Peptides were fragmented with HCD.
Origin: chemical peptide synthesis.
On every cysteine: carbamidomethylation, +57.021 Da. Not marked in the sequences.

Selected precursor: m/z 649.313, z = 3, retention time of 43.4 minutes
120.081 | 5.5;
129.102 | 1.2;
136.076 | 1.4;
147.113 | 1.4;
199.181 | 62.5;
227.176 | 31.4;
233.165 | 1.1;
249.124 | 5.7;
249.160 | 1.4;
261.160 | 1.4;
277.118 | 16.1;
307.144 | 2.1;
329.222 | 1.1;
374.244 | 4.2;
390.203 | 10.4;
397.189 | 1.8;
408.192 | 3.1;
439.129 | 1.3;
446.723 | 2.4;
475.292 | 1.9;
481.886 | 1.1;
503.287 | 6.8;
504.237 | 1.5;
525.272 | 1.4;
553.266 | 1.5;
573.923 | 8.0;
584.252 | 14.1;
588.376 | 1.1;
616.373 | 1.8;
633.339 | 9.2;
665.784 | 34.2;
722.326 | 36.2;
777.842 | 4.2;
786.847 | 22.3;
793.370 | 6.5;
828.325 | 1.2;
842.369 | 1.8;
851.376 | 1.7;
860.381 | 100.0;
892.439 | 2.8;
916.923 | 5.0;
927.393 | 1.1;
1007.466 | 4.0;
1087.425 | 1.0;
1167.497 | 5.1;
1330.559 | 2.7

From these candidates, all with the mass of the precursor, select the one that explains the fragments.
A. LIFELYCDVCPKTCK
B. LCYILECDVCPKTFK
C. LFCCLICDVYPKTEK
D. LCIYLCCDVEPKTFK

A, which is LIFELYCDVCPKTCK. Matched b and y fragment ions: 22 for A, 2 for B, 3 for C and 2 for D.

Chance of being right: 99%
Ion assignments:
mz,ion
147.11,y1
307.14,y2
408.19,y3
633.34,y5
793.37,y6
397.19,y6^2+
892.44,y7
446.72,y7^2+
1007.47,y8
504.24,y8^2+
1167.50,y9
584.25,y9^2+
1330.56,y10
665.78,y10^2+
722.33,y11^2+
786.85,y12^2+
860.38,y13^2+
573.92,y13^3+
916.92,y14^2+
227.18,b2
374.24,b3
503.29,b4
616.37,b5
129.10,y1-H2O
777.84,y12-H2O^2+
851.38,y13-H2O^2+
199.18,a2
475.29,a4
588.38,a5
233.17,int(IF-CO)
249.12,int(FE-CO)
261.16,int(IF)
277.12,int(FE)
390.20,int(IFE)
439.13,int(YCD)
553.27,int(FELY)
120.08,Imm-F
136.08,Imm-Y